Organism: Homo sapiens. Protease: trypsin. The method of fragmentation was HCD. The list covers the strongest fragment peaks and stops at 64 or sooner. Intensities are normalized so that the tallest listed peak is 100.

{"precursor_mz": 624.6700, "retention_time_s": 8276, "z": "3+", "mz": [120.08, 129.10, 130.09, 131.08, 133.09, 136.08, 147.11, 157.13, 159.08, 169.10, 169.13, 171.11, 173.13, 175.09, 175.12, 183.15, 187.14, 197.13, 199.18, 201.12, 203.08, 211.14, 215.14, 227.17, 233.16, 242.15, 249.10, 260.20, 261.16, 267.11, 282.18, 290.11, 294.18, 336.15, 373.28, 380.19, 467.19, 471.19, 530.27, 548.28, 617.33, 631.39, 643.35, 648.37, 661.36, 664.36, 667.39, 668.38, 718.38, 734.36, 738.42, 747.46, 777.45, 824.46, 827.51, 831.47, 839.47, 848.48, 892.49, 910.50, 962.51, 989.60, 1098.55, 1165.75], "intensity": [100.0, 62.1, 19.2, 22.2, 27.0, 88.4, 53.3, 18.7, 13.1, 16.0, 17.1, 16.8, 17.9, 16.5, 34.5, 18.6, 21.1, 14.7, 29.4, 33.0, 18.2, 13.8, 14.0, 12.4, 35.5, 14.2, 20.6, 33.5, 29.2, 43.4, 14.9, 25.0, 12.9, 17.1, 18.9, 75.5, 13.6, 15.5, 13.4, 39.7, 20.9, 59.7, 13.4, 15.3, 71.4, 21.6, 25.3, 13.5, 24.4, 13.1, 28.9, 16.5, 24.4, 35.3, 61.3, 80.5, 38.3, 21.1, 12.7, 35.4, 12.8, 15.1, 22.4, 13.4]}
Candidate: EHIPALLGMATAYMILK
How sure: strong
Formula: C86H142N20O22S2 | Matched intensity: 56% | Bonds covered: 13 of 16 | From protein: Tetratricopeptide repeat protein 21B (TTC21B, Q7Z4L5) | Taxon: Homo sapiens | Stretches of unproven order: E1-H2, P4-A5, Y13-M14
Fragment assignments: y1 (147.11), y2 (260.20), y3 (373.28), y3++ (187.14), y5 (667.39), y6 (738.42), y7 (839.47), y8 (910.50), y10 (1098.55), b2 (267.11), b3 (380.19), b5 (548.28), b6 (661.36), b8 (831.47), b9 (962.51), y1-H2O (129.10), y1-NH3 (130.09), y8-H2O (892.49), b2-H2O (249.10), b5-H2O (530.27), b6-H2O (643.35), internal PA (169.10), internal LG (171.11), internal MA-CO (175.09), internal IP-CO (183.15), internal LL-CO (199.18), internal MA (203.08), internal IP (211.14), internal LL (227.17), internal IPA (282.18), internal TAY (336.15), internal TAYM (467.19), imm(Y) (136.08)